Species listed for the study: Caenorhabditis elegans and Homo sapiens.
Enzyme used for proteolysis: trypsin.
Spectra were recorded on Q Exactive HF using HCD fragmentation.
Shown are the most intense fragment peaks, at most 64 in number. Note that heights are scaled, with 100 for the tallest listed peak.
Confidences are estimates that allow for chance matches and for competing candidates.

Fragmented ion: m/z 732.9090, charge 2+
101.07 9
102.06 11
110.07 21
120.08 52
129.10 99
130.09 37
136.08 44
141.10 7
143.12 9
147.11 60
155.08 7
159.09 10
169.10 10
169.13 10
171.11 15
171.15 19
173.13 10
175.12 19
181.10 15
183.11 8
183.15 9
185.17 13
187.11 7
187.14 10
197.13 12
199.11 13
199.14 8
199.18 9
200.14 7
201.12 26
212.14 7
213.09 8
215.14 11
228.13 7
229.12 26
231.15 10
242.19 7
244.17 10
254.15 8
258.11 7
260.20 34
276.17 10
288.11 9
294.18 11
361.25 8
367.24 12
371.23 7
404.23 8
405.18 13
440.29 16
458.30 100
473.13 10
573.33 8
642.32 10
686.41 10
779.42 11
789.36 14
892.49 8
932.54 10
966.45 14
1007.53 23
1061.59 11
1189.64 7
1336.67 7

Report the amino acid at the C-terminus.
K = lysine.

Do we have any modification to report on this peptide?
No.

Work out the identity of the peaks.
ion	m/z
y1	147.11
y2	260.20
y3	361.25
y4	458.30
y5	573.33
y6	686.41
y8	932.54
y9	1061.59
y10	1189.64
b2	276.17
b3	404.23
b6	779.42
b7	892.49
b8	1007.53
y1-H2O	129.10
y1-NH3	130.09
y2-H2O	242.19
y4-H2O	440.29
internal-FQE	405.18
immonium Q	101.07
immonium E	102.06
immonium F	120.08

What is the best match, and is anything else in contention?
KFQEFVLDPTLK - confident, 99%

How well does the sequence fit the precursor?
Calculated m/z 732.9085 implies an error of +0.7 ppm.

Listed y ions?
y1, y2, y3, y4, y5, y6, y8, y9 and y10.

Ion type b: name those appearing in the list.
b2, b3, b6, b7 and b8.